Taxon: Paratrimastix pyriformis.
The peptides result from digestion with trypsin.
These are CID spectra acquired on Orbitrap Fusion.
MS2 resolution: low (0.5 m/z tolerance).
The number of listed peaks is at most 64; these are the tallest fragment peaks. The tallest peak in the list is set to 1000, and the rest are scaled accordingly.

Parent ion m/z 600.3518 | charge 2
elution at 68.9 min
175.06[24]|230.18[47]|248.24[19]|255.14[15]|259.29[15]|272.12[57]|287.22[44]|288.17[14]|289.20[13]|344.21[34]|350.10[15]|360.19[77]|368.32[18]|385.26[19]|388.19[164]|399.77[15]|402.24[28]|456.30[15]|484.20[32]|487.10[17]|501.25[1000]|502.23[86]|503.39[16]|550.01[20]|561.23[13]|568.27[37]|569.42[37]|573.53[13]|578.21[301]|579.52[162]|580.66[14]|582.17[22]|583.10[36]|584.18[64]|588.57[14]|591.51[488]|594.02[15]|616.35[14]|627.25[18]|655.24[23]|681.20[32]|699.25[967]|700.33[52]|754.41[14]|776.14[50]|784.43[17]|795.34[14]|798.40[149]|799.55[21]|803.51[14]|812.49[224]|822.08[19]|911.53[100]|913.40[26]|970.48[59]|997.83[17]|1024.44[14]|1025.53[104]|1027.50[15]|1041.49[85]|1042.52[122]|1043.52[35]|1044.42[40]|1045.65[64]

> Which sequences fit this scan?
(tmt)-GTPVDVINR (confidence 99%)

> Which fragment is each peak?
y1 175.06
y3 402.24
y4 501.25
y7 812.49
y8 913.40
b1 287.22
b2 388.19
b4 584.18
b5 699.25
b6 798.40
b7 911.53
b8 1025.53
y2-NH3 272.12
y4-NH3 484.20
b5-H2O 681.20
a2 360.19
precursor-H2O²⁺ 591.51
y4 isotope 502.23
b5 isotope 700.33
b6 isotope 799.55

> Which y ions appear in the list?
y1, y3, y4, y7 and y8.

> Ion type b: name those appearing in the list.
b1, b2, b4, b5, b6, b7 and b8.

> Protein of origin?
Serine/threonine-protein phosphatase 6 regulatory ankyrin repeat subunit B (PAPYR_4756, A0ABQ8UNZ6), residues 189 to 197.

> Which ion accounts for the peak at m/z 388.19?
m/z 388.19, ion b2, the first 2 residues (GT), charge 1+.